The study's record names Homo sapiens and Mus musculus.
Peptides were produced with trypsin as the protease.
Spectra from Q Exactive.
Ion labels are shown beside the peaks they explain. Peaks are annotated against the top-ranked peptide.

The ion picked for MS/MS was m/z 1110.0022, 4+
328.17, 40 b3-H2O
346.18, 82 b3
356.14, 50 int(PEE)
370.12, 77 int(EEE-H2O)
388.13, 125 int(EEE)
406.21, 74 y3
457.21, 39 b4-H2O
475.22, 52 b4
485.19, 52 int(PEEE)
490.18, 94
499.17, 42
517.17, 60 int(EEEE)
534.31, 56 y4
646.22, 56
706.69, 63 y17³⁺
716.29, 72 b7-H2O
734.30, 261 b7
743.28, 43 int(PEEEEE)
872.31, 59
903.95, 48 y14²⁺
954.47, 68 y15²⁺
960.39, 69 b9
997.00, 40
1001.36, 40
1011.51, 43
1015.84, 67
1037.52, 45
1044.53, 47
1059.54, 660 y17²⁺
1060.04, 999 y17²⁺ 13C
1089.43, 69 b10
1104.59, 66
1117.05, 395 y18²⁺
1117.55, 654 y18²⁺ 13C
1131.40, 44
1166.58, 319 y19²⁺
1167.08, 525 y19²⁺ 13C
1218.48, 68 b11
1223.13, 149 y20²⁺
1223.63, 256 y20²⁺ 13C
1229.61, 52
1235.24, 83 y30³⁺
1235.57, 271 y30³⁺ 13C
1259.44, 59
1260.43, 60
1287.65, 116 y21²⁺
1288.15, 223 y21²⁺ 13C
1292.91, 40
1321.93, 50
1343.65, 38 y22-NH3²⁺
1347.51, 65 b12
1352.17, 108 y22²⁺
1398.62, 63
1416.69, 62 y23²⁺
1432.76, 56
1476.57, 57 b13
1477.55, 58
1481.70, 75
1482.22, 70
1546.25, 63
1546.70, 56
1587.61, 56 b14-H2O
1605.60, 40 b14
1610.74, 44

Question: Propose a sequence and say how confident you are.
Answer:
  MLTESGDPEEEEEEEEELVDPLTTVREQC[Carbamidomethyl]EQLEKC[Carbamidomethyl]VK (almost certain, 99%)